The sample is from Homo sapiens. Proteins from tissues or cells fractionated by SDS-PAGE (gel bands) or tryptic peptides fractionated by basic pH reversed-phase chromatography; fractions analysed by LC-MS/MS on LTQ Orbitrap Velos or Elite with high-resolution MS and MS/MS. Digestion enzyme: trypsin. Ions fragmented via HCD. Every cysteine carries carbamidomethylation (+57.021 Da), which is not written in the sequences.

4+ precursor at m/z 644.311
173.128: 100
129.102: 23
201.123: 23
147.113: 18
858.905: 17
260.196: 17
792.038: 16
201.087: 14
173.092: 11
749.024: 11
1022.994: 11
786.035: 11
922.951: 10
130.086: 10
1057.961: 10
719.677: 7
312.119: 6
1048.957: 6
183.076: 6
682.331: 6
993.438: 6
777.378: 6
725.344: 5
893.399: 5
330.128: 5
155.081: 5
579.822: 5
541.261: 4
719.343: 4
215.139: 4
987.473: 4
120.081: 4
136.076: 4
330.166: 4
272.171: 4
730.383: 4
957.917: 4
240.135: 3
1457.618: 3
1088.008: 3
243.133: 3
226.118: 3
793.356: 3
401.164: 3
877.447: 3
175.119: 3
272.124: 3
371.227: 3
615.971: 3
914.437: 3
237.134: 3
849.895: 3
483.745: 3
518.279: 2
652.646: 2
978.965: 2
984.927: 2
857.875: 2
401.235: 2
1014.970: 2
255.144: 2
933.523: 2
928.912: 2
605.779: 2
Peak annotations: 147.113 = y1 +K, 260.196 = y2 +I, 518.279 = y4 +EE, 483.745 = y7(2+) +RYE, 541.261 = y8(2+) +D, 605.779 = y9(2+) +E, 777.378 = y12(2+) +SQK, 858.905 = y13(2+) +Y, 922.951 = y14(2+) +K, 987.473 = y15(2+) +E, 1022.994 = y16(2+) +A, 682.331 = y16(3+), 725.344 = y17(3+) +Q(+0.98), 749.024 = y18(3+) +A, 792.038 = y19(3+) +E, 201.123 = b2 +SL, 330.166 = b3 +E, 129.102 = y1-18, 130.086 = y1-17, 371.227 = y3-18, 793.356 = y6-17, 849.895 = y13-18(2+), 914.437 = y14-17(2+), 978.965 = y15-17(2+), 173.128 = a2, 173.092 = internal EA-28, 183.076 = internal EA-18, 201.087 = internal EA, 215.139 = internal LE-28, 243.133 = internal LE, 272.124 = internal AQ(+0.98)A, 312.119 = internal EAQ(+0.98)-18, 330.128 = internal EAQ(+0.98), 401.164 = internal EAQ(+0.98)A, 136.076 = Y immonium
Candidate sequences: {"SLEAQ(+0.98)AEKYSQKEDRYEEEIK": "85%", "SLEAQAEKYSQKEDRYEEEIK isolated at M+1": "15%"}
Either deamidation, or the instrument picked a heavier isotope.
PTMs: deamidation on Q5
Formula: C110H172N28O43
Explained intensity: 76%
Bonds covered: 14 of 20
Protein match: Tropomyosin alpha-1 chain (TPM1, P09493)
Measured neutral mass: 2573.215 Da
Order not fixed by the main ion series: S1-L2, S10-K12, R15-E17